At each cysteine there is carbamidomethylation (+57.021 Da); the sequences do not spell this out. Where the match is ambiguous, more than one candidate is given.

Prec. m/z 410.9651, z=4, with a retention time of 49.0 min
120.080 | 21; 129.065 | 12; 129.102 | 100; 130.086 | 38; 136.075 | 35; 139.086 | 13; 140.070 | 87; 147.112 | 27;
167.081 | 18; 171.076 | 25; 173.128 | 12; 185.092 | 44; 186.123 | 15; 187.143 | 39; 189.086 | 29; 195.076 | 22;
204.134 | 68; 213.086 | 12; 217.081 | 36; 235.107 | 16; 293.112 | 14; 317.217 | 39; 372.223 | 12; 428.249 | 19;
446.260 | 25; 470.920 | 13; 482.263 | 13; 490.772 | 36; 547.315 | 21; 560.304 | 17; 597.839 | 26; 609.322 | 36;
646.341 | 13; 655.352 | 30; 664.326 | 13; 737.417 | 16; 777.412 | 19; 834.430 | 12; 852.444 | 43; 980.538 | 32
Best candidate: ETTDTIKDKYEIGK
How sure: 99%
Competing matches: none
PTMs: none; Formula: C71H117N17O27; Monoisotopic mass: 1639.8305 Da; Backbone bonds with an ion: 12 of 13; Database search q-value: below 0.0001; Observed mass: 1639.831 Da
Ion assignments:
  129.10 y1-18
  130.09 y1-17
  136.08 Imm-Y
  147.11 y1
  186.12 y2-18
  189.09 internal-TD-28
  204.13 y2
  213.09 b2-18
  217.08 internal-TD
  293.11 internal-YE
  317.22 y3
  372.22 internal-KDK
  428.25 y4-18
  446.26 y4
  470.92 y12(3+)
  482.26 y8-17(2+)
  490.77 y8(2+)
  547.32 y9(2+)
  597.84 y10(2+)
  609.32 y5
  646.34 y11-18(2+)
  655.35 y11(2+)
  737.42 y6
  834.43 y7-18
  852.44 y7
  980.54 y8

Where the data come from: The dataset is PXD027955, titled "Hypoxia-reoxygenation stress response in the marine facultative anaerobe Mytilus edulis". Taxonomy: Mytilus edulis. Recorded for this sample: material: digestive gland mitochondria; extract: phosphoprotein enrichment; treatment: normoxic control. The protease used was trypsin. Run on Q Exactive.